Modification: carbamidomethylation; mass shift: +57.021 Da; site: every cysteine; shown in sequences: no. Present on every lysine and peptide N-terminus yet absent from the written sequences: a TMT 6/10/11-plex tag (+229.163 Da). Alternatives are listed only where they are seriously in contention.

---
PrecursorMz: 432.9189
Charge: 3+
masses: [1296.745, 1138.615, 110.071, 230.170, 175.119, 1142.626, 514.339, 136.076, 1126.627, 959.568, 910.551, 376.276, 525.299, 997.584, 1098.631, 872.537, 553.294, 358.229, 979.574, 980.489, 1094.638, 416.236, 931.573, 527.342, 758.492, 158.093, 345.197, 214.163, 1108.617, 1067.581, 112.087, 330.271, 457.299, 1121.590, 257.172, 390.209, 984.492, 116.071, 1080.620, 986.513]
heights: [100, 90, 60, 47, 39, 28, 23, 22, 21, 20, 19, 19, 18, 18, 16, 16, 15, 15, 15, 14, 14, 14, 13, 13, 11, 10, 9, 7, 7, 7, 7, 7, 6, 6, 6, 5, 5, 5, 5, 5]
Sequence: GNKNSYR
Assignment confidence: highly likely
Alternatives: none close
PTMs: only the fixed ones; Formula: C50[13C]8H95N15[15N]2O16; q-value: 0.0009; Protein's organism: Homo sapiens; Residues the ladder does not order: G1-K3
Fragment ions:
imm. R-NH3 112.087
imm. Y 136.076
y1-NH3 158.093
y1 175.119
cleaved tag 230.170
b3 758.492
b4 872.537
a5 931.573
b5 959.568
precursor 1296.745

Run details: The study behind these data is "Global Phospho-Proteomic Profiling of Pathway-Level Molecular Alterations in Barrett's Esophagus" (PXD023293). The biological source of the sample is Homo sapiens. The sample: material: esophageal biopsy; multiplexed: Barrett's esophagus, paired adjacent normal and non-Barrett's control biopsies. Protein digestion was performed with trypsin. Measured on Q Exactive HF-X. Processing: isotope clusters collapsed and converted to charge 1; other peaks left as measured.